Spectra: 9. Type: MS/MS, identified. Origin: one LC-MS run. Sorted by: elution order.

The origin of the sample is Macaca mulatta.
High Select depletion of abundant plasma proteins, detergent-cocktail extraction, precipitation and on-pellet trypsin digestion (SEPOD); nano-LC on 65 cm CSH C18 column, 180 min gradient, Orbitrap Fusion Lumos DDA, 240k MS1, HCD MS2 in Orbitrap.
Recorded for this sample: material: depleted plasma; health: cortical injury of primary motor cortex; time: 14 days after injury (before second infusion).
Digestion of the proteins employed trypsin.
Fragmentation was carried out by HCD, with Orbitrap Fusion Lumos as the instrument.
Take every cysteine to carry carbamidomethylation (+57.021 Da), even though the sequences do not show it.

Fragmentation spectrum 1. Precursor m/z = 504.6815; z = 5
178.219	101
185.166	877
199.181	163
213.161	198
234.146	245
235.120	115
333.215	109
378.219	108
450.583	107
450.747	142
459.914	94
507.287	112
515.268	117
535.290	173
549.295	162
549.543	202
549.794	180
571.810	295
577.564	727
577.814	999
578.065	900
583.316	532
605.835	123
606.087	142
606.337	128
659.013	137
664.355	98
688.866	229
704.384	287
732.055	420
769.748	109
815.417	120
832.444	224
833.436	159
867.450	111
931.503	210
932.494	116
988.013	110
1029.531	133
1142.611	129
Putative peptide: VILGAHREVHLEPHVQEIEVSK
Estimated confidence: 0.90
Runners-up: none found
Mods: none
Calculated mass: 2518.3656 Da
Protein's organism: Macaca mulatta
Peak identities:
185.166  a2
213.161  b2
234.146  y2
333.215  y3
583.316  y10 2+
704.384  y6
732.055  y19 3+
769.748  y20 3+
815.417  y7-NH3
832.444  y7

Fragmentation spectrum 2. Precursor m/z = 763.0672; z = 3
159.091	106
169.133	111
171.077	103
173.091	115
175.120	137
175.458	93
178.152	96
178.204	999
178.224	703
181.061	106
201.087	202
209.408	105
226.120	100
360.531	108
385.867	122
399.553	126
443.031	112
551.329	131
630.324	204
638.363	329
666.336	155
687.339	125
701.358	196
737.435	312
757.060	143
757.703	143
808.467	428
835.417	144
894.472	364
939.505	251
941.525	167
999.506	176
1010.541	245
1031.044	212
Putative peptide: AEATTLHVAPQGTAMAVSTFRK
Estimated confidence: 0.90
Runners-up: none found
Mods: none
Calculated mass: 2286.1791 Da
Peak identities:
173.091  a2
201.087  b2
226.120  int. PQ
551.329  y4
630.324  b13-H2O 2+
638.363  y5
666.336  b14-NH3 2+
737.435  y6
757.060  p-H2O 3+
808.467  y7
894.472  b9
939.505  y8
1010.541  y9

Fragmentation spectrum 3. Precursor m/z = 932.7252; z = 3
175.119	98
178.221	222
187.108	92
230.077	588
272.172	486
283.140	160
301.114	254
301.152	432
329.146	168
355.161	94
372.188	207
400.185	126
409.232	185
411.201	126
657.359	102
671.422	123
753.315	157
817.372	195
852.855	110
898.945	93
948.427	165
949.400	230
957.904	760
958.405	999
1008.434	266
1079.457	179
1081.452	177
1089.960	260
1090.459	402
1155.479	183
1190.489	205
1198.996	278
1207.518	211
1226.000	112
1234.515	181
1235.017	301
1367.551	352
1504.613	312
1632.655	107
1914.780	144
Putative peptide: GGDVASMYTPNAQHCQMMCTFHPR
Estimated confidence: 0.99
Runners-up: none found
Mods: only the fixed ones
Calculated mass: 2795.1495 Da
Protein's organism: Macaca mulatta
Peak identities:
175.119  y1
230.077  b3
272.172  y2
283.140  int. PNA
301.152  a4
329.146  b4
372.188  a5
400.185  b5
409.232  y3
411.201  int. PNAQ
817.372  y6
948.427  y7
949.400  y15-NH3 2+
957.904  y15 2+
958.405  y15 2+ isotope
1008.434  y16 2+
1079.457  y8
1081.452  y17-NH3 2+
1089.960  y17 2+
1090.459  y17 2+ isotope
1155.479  y18 2+
1190.489  y9-NH3
1198.996  y19 2+
1207.518  y9
1226.000  y20-NH3 2+
1234.515  y20 2+
1235.017  y20 2+ isotope
1367.551  y10
1504.613  y11
1632.655  y12

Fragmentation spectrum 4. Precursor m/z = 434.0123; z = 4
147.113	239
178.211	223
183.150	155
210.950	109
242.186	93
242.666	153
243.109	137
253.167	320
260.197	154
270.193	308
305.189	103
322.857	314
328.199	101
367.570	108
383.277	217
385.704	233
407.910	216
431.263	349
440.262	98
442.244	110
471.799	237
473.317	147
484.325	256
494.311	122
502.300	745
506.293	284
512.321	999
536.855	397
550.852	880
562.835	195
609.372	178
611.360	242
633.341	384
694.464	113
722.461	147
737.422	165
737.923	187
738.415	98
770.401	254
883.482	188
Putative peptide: LRLEPLKLHMAGNLK
Estimated confidence: 0.99
Runners-up: none found
Mods: none
Calculated mass: 1732.0182 Da
Peak identities:
147.113  y1
242.186  y2-H2O
243.109  int. AGN
253.167  b2-NH3
260.197  y2
270.193  b2
305.189  b5 2+
367.570  b9 3+
383.277  b3
385.704  y7 2+
407.910  y11 3+
431.263  y4
442.244  y8 2+
473.317  b8-H2O 2+
484.325  a4
494.311  b4-H2O
502.300  y5
506.293  y9 2+
512.321  b4
550.852  b9 2+
562.835  y10 2+
609.372  b5
611.360  y11 2+
633.341  y6
694.464  a6
722.461  b6
737.422  b13 2+
737.923  b13 2+ isotope
770.401  y7
883.482  y8

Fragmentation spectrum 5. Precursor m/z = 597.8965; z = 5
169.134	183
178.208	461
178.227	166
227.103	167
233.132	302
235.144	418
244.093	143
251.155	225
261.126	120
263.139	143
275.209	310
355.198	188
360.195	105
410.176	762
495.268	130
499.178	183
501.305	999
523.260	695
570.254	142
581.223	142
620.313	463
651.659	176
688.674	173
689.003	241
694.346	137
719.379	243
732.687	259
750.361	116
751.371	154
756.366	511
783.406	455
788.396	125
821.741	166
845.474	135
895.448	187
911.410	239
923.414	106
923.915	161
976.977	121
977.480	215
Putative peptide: YVM(ox)LPVADQYNCIKHYEGSTVPEKK
Estimated confidence: 0.99
Runners-up: none found
Mods: oxidation on M3
Calculated mass: 2984.4412 Da
Peak identities:
227.103  int. PE
233.132  int. M(ox)L-CO
235.144  a2
244.093  int. DQ
251.155  y4 2+
261.126  int. M(ox)L
263.139  b2
275.209  y2
355.198  int. PEK
360.195  int. VM(ox)L
410.176  b3
495.268  a4
501.305  y4
523.260  b4
620.313  b5
651.659  y16 3+
694.346  y17 3+
719.379  b6
732.687  y18 3+
756.366  y19 3+
821.741  y21 3+
845.474  y8
895.448  y15 2+
976.977  y16 2+
977.480  y16 2+ isotope

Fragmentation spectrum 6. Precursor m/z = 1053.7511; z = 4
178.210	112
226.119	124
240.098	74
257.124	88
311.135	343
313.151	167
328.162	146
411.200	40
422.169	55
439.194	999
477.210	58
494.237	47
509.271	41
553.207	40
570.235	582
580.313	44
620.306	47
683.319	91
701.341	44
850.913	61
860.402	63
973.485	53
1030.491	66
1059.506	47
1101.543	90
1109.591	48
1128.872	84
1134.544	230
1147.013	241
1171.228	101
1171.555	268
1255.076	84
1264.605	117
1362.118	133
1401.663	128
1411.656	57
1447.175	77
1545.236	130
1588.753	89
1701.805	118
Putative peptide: (pyro)-QAQQMIQPQSPVAVSQSKPGCYDNGKHYQINQQWER
Estimated confidence: 0.90
Runners-up: none found
Mods: cyclisation to pyroglutamate on the N-terminus
Calculated mass: 4210.9701 Da
Protein's organism: Macaca mulatta
Peak identities:
226.119  int. QP
257.124  int. QQ
311.135  b3
313.151  int. PQS
328.162  int. AQQ
411.200  a4
422.169  b4-NH3
439.194  b4
509.271  int. PQSPV
553.207  b5-NH3
570.235  b5
683.319  b6
701.341  y10 2+
850.913  y13 2+
860.402  y6
973.485  y7
1030.491  y26 3+
1059.506  y27 3+
1101.543  y8
1134.544  y29 3+
1147.013  y18 2+
1264.605  y9
1362.118  y22 2+
1401.663  y10
1411.656  y23 2+
1447.175  y24 2+
1545.236  y26 2+
1588.753  y27 2+

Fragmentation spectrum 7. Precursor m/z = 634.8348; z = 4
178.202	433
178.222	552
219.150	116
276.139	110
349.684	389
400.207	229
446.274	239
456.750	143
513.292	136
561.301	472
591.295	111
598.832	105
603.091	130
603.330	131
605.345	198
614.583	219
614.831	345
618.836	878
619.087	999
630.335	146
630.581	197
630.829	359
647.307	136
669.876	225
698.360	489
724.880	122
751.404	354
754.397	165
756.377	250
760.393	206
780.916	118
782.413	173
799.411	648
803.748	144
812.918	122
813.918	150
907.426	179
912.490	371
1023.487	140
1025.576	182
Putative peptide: KM(ox)LEEIM(ox)KYEALILTHDASIR
Estimated confidence: 0.99
Runners-up: none found
Mods: oxidation on M2 and oxidation on M7
Calculated mass: 2535.3077 Da
Peak identities:
276.139  b2
349.684  y6 2+
400.207  y7 2+
446.274  y4
456.750  y8 2+
513.292  y9 2+
561.301  y5
605.345  y11 2+
618.836  p-CH4SO 4+
619.087  p-CH4SO 4+ isotope
630.335  p-H2O 4+
630.581  p-NH3 4+
630.829  p-NH3 4+ isotope
647.307  b5
669.876  y12 2+
698.360  y6
751.404  y13 2+
754.397  y19 3+
756.377  b12 2+
760.393  b6
799.411  y7
812.918  b13 2+
907.426  b7
912.490  y8
1025.576  y9

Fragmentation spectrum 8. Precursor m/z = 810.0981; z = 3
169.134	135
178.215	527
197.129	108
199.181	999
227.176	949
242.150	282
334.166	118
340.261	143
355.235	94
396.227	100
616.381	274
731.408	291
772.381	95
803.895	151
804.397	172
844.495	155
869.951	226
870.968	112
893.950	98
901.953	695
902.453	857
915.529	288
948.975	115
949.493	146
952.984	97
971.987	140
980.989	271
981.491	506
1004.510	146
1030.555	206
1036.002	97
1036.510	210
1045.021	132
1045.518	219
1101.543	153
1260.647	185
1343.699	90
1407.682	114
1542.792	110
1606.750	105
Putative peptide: ILLQGTPVAQM(ox)TEDAIDAERLK
Estimated confidence: 0.99
Runners-up: none found
Mods: oxidation on M11
Calculated mass: 2427.2679 Da
Peak identities:
169.134  int. PV-CO
197.129  int. PV
199.181  a2
227.176  b2
242.150  int. LQ
340.261  b3
355.235  int. LLQ
396.227  int. PVAQ
616.381  y5
731.408  y6
803.895  y14 2+
804.397  y14 2+ isotope
844.495  y7
869.951  y16-CH4SO 2+
901.953  y16 2+
902.453  y16 2+ isotope
915.529  y8
971.987  y18-H2O 2+
980.989  y18 2+
981.491  y18 2+ isotope
1030.555  y9
1036.002  y19-H2O 2+
1036.510  y19-NH3 2+
1045.021  y19 2+
1045.518  y19 2+ isotope
1260.647  y11
1407.682  y12

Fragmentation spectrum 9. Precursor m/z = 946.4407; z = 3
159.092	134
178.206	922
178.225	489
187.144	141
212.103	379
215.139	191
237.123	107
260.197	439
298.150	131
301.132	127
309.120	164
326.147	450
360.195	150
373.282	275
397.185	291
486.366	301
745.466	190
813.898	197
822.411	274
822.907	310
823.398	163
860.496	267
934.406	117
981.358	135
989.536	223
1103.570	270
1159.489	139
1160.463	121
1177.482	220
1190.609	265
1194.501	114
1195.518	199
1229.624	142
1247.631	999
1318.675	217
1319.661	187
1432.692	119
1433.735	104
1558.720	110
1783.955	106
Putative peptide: LTYTNWNDGEPNNAGSNEDCVLLLK
Estimated confidence: 0.99
Runners-up: none found
Mods: only the fixed ones
Calculated mass: 2836.2974 Da
Peak identities:
159.092  immonium W
187.144  y3 2+
212.103  int. PN
215.139  b2
260.197  y2
301.132  int. NW
326.147  int. PNN
360.195  b3-H2O
373.282  y3
397.185  int. PNNA
486.366  y4
745.466  y6
813.898  y15-NH3 2+
822.411  y15 2+
822.907  y15 2+ isotope
860.496  y7
989.536  y8
1103.570  y9
1177.482  b10-NH3
1190.609  y10
1194.501  b10
1229.624  y11-H2O
1247.631  y11
1318.675  y12